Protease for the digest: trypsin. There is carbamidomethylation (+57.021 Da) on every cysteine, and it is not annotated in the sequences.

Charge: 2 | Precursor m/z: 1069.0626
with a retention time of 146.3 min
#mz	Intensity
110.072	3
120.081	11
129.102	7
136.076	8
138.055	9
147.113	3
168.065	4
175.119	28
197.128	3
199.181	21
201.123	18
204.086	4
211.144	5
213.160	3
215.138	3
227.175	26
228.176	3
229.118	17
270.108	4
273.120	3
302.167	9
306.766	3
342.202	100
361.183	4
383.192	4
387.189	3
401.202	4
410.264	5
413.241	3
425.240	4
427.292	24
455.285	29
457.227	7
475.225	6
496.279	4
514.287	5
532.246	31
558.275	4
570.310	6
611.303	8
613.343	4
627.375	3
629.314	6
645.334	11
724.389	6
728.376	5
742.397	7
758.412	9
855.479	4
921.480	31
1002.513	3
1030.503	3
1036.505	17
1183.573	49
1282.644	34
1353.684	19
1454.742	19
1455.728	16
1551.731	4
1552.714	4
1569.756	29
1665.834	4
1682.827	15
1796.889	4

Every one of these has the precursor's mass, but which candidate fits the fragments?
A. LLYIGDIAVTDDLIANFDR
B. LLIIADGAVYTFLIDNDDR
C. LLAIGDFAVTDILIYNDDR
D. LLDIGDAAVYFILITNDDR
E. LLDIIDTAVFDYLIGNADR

E

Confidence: high
Ion assignments: 120.08: imm F; 136.08: imm Y; 175.12: y1; 199.18: a2; 201.12: int(LD-CO); 227.18: b2; 229.12: int(LD); 273.12: y2-NH3; 342.20: b3; 361.18: y3; 387.19: int(DTAV); 401.20: int(IDTA); 427.29: a4; 455.29: b4; 457.23: int(DIID); 475.23: y4; 532.25: y5; 645.33: y6; 758.41: y7; 855.48: b8; 921.48: y8; 1036.51: y9; 1183.57: y10; 1282.64: y11; 1353.68: y12; 1454.74: y13; 1551.73: y14-H2O; 1552.71: y14-NH3; 1569.76: y14; 1682.83: y15